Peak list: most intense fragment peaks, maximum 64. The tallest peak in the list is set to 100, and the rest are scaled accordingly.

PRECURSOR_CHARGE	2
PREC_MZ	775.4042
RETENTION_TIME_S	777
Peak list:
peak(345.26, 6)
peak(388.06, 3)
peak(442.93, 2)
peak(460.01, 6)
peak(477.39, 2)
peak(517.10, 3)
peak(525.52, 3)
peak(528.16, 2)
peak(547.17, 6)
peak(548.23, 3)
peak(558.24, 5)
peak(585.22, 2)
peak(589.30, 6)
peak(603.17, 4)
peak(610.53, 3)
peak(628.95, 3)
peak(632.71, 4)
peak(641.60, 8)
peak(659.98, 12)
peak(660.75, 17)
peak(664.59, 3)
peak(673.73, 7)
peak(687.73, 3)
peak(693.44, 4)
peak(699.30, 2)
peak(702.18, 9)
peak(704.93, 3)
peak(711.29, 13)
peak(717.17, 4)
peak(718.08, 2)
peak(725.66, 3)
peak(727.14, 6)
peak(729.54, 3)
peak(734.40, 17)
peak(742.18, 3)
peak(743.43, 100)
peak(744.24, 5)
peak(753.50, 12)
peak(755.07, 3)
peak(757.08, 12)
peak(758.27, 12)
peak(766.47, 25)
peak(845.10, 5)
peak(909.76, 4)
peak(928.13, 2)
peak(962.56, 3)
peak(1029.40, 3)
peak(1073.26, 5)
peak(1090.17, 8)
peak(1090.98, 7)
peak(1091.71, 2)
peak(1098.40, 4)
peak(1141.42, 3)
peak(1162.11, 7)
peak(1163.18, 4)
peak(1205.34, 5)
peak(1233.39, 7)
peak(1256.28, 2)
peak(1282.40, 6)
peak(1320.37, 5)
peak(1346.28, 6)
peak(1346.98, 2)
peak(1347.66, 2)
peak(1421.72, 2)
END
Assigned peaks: 388.06 y4; 558.24 y6; 1090.17 y10; 603.17 y11 2+; 1320.37 y12; 660.75 y12 2+; 460.01 b4; 717.17 b6; 845.10 b7; 1233.39 b11; 702.18 b13 2+; 442.93 b4-NH3; 766.47 prec-H2O 2+; 718.08 b6 13C; 1090.98 y10 13C
Peptide: TKDDQEKM(+15.99)GIALGK
Estimated confidence: very high
PTMs: oxidation on M8
Elemental formula: C64H112N18O24S
Calculated monoisotopic mass: 1548.7818 Da
Share of listed intensity explained: 25%
Bond coverage: 9 of 13
Measured neutral mass: 1548.794 Da
Order taken from the database: T1-K2, Q5-E6, G9-I10, L12-G13

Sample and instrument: The protease here was trypsin. Spectra from LTQ Orbitrap, fragmentation method CID. MS2 resolution: low (0.5 m/z tolerance).